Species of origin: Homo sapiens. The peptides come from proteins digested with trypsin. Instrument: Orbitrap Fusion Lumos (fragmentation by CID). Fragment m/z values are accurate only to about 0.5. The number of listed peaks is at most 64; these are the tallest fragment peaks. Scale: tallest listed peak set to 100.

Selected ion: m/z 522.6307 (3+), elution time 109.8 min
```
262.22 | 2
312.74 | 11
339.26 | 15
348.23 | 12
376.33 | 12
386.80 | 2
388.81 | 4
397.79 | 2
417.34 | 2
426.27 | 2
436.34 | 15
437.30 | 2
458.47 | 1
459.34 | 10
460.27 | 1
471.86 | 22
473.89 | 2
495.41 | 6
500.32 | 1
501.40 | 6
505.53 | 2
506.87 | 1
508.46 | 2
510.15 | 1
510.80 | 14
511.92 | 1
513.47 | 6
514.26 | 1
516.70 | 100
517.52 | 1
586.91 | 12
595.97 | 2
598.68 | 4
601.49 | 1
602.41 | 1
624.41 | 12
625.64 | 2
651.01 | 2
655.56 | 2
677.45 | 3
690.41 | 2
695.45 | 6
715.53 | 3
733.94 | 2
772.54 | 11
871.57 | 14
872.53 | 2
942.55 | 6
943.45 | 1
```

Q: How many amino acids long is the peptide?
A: It contains 10 residues.

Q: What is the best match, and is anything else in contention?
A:
1. (+229.16)-AWDIGVATM(+15.99)K(+229.16) 0.99

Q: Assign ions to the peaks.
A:
* 262.22 = y2(2+)
* 312.74 = y3(2+)
* 348.23 = y4(2+)
* 376.33 = y1
* 386.80 = b5(2+)
* 388.81 = y5-18(2+)
* 426.27 = y6(2+)
* 436.34 = b6(2+)
* 459.34 = a2
* 471.86 = b7(2+)
* 473.89 = y7-18(2+)
* 513.47 = b8-18(2+)
* 516.70 = prec-18(3+)
* 586.91 = b9-18(2+)
* 624.41 = y3
* 677.45 = y4-18
* 695.45 = y4
* 715.53 = b4
* 772.54 = b5
* 871.57 = b6
* 872.53 = b6 M+1
* 942.55 = b7
* 943.45 = b7 M+1

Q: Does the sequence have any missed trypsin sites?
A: No.

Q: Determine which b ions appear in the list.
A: b4, b5, b6 and b7.